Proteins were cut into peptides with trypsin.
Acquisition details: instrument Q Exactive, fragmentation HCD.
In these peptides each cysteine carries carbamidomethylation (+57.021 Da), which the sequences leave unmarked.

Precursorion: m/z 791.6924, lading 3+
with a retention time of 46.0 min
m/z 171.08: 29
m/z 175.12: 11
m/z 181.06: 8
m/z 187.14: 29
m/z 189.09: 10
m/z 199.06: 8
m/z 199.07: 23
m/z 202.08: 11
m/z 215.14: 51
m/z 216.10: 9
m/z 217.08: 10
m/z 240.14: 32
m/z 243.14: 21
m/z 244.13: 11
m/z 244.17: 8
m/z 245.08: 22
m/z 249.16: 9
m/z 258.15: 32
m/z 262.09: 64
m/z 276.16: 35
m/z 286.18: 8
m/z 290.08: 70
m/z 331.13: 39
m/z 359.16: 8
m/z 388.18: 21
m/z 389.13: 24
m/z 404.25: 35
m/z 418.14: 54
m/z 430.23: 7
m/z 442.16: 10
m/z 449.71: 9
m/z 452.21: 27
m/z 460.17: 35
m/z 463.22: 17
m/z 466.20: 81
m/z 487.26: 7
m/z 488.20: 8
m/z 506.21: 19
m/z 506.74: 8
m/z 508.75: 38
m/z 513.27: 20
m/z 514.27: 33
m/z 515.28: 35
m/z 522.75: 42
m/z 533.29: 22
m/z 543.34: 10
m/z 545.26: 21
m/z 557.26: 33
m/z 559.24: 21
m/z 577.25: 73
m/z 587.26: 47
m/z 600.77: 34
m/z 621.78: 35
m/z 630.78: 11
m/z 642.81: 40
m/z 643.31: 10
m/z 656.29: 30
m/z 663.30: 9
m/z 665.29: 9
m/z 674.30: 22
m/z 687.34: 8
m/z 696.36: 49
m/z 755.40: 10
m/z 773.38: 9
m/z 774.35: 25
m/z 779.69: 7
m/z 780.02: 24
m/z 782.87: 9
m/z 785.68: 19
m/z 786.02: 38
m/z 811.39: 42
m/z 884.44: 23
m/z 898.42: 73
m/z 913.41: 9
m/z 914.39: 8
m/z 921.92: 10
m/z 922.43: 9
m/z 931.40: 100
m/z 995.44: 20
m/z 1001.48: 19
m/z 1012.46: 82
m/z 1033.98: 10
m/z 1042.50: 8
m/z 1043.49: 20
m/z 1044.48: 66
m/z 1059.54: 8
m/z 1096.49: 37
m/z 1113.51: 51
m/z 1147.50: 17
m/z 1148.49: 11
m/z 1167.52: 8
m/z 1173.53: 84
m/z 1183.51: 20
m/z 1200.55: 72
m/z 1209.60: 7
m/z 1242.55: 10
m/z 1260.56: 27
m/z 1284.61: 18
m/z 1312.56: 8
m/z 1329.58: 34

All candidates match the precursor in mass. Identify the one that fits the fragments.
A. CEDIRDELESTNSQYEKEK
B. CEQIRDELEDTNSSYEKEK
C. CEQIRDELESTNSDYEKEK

CEQIRDELESTNSDYEKEK, labeled C. The b and y ion matches total 7 for A, 19 for B and 28 for C.

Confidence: almost certain, 99%
Peak annotations: 931.40 b7; 1173.53 b9; 1012.46 y8; 466.20 b7(2+); 898.42 y7; 1200.55 y10; 290.08 b2; 1044.48 b8; 262.09 a2; 418.14 b3; 215.14 EL-CO internal; 1113.51 y9; 696.36 y5; 587.26 b9(2+); 522.75 b8(2+); 811.39 y6; 786.02 precursor-NH3(3+); 1096.49 y9-NH3; 621.78 b10-H2O(2+); 276.16 y2; 404.25 y3; 515.28 y4-H2O; 600.77 y10(2+); 1329.58 y11; 557.26 y9(2+); 258.15 y2-H2O; 656.29 y11-H2O(2+); 171.08 ST-H2O internal; 1260.56 b10; 199.07 ES-H2O internal; 245.08 DE internal; 533.29 y4; 243.14 EL internal; 995.44 y8-NH3; 1183.51 y10-NH3; 785.68 precursor-H2O(3+); 202.08 NS internal; 630.78 b10(2+); 921.92 y15(2+); 1033.98 y17-NH3(2+); 217.08 ES internal; 189.09 ST internal; 1242.55 b10-H2O; 913.41 y15-NH3(2+); 449.71 y7(2+); 665.29 y11(2+); 216.10 TN internal; 687.34 b5; 1042.50 y17(2+); 1312.56 y11-NH3; 506.74 y8(2+)